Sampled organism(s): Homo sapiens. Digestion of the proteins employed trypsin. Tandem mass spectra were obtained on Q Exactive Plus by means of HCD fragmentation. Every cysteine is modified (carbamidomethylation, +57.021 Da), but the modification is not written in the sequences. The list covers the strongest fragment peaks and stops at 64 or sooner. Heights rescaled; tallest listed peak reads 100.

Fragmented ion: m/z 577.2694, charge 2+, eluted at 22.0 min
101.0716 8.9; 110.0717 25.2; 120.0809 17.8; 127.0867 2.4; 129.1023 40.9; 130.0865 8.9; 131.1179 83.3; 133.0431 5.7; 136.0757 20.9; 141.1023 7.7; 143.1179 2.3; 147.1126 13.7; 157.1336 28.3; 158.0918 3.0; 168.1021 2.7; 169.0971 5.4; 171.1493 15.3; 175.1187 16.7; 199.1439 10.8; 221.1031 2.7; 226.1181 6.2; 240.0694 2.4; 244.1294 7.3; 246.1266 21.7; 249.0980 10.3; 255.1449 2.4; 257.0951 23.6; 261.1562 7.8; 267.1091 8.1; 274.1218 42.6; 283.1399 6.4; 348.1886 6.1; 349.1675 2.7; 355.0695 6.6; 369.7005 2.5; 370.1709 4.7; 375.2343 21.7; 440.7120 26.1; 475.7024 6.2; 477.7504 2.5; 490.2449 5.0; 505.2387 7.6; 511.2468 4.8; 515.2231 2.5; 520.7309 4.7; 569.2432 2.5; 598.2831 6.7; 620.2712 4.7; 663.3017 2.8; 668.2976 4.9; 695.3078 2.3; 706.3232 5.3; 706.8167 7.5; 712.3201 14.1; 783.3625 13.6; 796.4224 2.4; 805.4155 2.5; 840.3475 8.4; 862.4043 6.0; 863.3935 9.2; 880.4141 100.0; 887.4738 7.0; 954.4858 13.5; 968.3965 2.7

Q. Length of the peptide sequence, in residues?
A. Its length is 10 residues.

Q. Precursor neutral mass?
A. 1152.524 Da, the result of (m/z minus 1.00728) times 2.

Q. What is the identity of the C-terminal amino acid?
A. Lysine, written K.

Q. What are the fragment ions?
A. 147.11 [y1], 261.16 [y2], 348.19 [y3], 511.25 [y4], 598.28 [y5], 712.32 [y6], 783.36 [y7], 880.41 [y8], 440.71 [y8^2], 520.73 [y9^2], 274.12 [b2], 129.10 [y1-18], 130.09 [y1-17], 244.13 [y2-17], 862.40 [y8-18], 863.39 [y8-17], 246.13 [a2], 141.10 [PA-28 internal], 169.10 [PA internal], 283.14 [PAN internal], 370.17 [PANS internal], 620.27 [PANSYS internal], 133.04 [immonium C(cam)], 136.08 [immonium Y]

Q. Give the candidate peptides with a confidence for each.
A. LCPANSYSNK (99%)

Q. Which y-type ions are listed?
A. y1, y2, y3, y4, y5, y6, y7, y8 and y9.

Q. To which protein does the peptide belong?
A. Endosome/lysosome-associated apoptosis and autophagy regulator 1 (ELAPOR1, Q6UXG2), residues 294 to 303.